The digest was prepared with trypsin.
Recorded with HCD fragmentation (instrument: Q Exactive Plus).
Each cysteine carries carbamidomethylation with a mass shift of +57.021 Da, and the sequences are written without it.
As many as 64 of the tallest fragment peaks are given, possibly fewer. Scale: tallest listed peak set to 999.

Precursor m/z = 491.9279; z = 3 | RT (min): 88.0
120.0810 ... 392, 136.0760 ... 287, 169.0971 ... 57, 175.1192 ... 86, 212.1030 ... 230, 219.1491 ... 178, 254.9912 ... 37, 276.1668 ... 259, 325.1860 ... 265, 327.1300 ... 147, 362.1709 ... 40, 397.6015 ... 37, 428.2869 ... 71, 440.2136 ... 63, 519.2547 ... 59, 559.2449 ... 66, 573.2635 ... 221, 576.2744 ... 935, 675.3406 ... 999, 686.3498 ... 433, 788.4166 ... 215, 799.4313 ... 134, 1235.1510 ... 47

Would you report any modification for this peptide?
The answer is no.

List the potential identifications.
FVDPNLLVGNETR
Assignment confidence: very strong, 99%
Other possibilities: none in contention

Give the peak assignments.
120.0810 [immonium F]; 175.1192 [y1]; 212.1030 [internal PN]; 219.1491 [a2]; 276.1668 [y2]; 325.1860 [internal PNL]; 327.1300 [internal DPN]; 362.1709 [b3]; 440.2136 [internal DPNL]; 519.2547 [y4]; 559.2449 [y5-NH3]; 573.2635 [b5]; 576.2744 [y5]; 675.3406 [y6]; 686.3498 [b6]; 788.4166 [y7]; 799.4313 [b7]

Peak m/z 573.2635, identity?
The signal at m/z 573.2635 corresponds to b5, namely the first 5 residues (FVDPN), charge 1+.

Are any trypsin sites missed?
It has none.

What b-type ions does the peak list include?
b3, b5, b6 and b7.

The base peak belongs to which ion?
The m/z 675.3406 peak is y6, meaning the last 6 residues (VGNETR), charge 1+.